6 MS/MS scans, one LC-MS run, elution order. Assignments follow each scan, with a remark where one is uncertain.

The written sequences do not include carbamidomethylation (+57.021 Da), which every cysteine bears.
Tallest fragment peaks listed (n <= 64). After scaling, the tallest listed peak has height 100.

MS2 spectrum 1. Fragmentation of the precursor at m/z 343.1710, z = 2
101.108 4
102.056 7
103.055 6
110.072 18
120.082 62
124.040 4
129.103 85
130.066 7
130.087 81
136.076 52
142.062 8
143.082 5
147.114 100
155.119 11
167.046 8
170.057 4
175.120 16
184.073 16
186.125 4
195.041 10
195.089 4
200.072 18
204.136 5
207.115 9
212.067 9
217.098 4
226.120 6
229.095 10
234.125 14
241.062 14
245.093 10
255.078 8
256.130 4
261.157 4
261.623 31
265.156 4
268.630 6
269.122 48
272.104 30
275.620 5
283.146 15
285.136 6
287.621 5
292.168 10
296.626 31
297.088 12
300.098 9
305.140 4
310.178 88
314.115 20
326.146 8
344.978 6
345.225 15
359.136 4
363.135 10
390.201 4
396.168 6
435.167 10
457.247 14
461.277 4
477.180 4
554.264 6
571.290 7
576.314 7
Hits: unassigned

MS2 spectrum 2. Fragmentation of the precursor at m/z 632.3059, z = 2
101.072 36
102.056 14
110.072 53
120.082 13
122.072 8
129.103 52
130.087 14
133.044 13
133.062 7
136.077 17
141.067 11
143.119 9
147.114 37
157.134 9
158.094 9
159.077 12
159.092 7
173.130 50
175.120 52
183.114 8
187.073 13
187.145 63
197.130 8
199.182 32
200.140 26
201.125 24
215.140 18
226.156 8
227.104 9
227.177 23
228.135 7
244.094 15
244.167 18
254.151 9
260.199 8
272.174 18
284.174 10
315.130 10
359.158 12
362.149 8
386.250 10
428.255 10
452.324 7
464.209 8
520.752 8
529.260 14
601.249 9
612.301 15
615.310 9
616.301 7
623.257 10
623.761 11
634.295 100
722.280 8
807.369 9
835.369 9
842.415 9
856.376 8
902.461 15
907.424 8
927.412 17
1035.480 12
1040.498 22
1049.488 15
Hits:
1. TIADSDGTNELK: 30%
Peak annotations:
147.114	y1
260.199	y2
1049.488	y10
215.140	b2
129.103	y1-18
130.087	y1-17
197.130	b2-18
187.145	a2
102.056	imm. E

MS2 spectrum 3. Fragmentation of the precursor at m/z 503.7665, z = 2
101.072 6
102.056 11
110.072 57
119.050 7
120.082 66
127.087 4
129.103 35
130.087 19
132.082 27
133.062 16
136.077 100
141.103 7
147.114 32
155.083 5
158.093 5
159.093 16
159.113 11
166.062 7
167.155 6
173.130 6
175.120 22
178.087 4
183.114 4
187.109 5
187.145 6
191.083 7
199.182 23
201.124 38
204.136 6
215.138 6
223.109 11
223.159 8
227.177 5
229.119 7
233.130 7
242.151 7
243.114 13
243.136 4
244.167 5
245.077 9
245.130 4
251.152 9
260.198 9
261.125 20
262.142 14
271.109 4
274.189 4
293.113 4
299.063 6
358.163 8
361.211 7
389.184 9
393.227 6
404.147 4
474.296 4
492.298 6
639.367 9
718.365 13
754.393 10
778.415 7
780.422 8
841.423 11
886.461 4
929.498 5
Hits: no confident match

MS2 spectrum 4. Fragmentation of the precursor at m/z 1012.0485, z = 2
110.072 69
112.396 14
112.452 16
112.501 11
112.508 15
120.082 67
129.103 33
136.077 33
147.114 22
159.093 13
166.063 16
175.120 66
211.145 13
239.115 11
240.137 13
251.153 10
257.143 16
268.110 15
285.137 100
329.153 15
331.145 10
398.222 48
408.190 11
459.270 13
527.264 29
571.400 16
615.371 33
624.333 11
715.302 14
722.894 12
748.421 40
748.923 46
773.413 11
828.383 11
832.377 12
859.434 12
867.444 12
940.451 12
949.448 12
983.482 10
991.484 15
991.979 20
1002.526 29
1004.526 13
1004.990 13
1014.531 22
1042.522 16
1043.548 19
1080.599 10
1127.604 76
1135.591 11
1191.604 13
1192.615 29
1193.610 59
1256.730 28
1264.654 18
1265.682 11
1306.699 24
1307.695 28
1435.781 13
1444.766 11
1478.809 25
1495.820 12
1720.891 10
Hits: unassigned
Some peaks fit a peptide that may have been co-isolated: FHLEPLLIAEEDRNVAR (2+, m/z 1011.55): y1 175.120, b2 285.137, b3 398.222, y4 459.270, b4 527.264, y5 615.371, y7 859.434, y13 1495.820

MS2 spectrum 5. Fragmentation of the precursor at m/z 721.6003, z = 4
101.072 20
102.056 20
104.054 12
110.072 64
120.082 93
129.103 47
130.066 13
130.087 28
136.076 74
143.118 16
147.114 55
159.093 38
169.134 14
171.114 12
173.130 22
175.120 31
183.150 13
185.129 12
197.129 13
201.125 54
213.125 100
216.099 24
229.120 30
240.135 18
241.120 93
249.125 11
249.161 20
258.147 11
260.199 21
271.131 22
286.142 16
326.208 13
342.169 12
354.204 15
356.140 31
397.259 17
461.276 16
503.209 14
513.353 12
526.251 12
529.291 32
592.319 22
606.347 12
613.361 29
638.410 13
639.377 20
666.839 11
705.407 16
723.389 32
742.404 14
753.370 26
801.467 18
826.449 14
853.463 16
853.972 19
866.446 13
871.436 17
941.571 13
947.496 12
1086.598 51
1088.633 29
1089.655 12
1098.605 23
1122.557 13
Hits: unassigned

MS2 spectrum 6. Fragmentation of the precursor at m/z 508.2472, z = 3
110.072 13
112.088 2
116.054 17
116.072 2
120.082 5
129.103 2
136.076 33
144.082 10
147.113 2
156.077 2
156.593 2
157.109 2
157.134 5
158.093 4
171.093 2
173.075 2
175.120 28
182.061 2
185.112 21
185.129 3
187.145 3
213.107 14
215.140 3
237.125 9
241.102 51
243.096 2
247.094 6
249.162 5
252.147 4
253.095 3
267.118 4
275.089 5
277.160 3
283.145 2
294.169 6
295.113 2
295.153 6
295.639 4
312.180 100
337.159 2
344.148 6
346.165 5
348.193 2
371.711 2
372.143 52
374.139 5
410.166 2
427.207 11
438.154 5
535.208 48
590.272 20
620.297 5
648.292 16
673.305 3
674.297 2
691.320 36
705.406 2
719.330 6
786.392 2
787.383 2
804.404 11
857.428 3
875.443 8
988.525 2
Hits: no confident match

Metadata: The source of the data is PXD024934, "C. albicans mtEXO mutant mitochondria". Sample origin: Candida albicans. The study examines how loss of the main mitochondrial RNA-degrading complex (mtEXO) changes the mitochondrial proteome of Candida albicans. Proteins from mitochondria isolated from mutant and control strains were compared by LC-MS/MS. Experimental condition: material: isolated mitochondria; extract: FASP trypsin digest. Enzyme used for proteolysis: trypsin. Instrument = LTQ Orbitrap Elite; fragmentation = HCD.